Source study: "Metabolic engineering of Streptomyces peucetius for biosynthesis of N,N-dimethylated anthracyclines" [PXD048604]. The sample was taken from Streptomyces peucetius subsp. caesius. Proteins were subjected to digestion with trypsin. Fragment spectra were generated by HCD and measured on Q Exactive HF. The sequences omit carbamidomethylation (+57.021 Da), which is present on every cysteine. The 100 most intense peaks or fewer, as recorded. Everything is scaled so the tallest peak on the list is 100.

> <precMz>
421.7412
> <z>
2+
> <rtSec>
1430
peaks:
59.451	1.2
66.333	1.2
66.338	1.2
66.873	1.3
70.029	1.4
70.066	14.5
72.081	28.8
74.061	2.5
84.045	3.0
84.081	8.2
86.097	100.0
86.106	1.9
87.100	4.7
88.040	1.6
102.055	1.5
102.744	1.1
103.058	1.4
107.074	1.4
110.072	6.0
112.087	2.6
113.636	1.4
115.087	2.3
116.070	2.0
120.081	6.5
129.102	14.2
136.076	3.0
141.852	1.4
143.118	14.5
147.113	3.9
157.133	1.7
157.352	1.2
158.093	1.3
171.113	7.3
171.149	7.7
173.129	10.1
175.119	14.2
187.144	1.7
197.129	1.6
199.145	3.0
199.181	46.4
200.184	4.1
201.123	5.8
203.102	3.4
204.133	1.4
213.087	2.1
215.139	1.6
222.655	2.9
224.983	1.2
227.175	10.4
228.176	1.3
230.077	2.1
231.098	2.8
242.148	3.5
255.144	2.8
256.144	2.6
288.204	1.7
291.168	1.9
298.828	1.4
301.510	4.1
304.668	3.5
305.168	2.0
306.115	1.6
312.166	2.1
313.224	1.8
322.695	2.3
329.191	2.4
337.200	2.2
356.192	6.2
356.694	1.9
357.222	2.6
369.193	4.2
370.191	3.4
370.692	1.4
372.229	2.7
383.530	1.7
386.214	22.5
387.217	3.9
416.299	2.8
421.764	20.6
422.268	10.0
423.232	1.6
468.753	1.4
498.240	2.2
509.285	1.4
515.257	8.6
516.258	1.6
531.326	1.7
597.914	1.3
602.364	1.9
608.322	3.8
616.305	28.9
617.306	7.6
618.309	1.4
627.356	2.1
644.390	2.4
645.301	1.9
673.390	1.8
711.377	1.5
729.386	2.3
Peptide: LLTEGGPR, very strong
Elemental formula: C36H63N11O12
Precursor mass error: +2.5 ppm
Explained intensity: 55%
From protein: Pyrimidine reductase family protein (OGH68_29355, A0ABY6IGW8)
Position in protein: 211-218
Taxon: Streptomyces peucetius
Order not fixed by the main ion series: G6-P7
Peak identities:
- 86.10: imm(L/I)
- 199.18: a(2)
- 616.31: y(6)
- 386.21: y(4)
- 70.07: imm(P)
- 175.12: y(1)
- 227.18: b(2)
- 515.26: y(5)
- 617.31: y(6) M+1
- 356.19: y(7)-18^2
- 87.10: imm(L/I) M+1
- 200.18: a(2) M+1
- 387.22: y(4) M+1
- 203.10: int(TE-28)
- 84.05: imm(E-18)
- 255.14: y(2)-17
- 231.10: int(TE)
- 112.09: imm(R-17)
- 74.06: imm(T)
- 329.19: y(3)
- 729.39: y(7)
- 213.09: int(TE-18)
- 312.17: y(3)-17
- 356.69: y(7)-18^2 M+1
- 187.14: int(LT-28)
- 516.26: y(5) M+1
- 215.14: int(LT)
- 197.13: int(LT-18)
- 711.38: y(7)-18
- 102.06: imm(E)
- 618.31: y(6) M+2
- 158.09: y(1)-17
- 228.18: b(2) M+1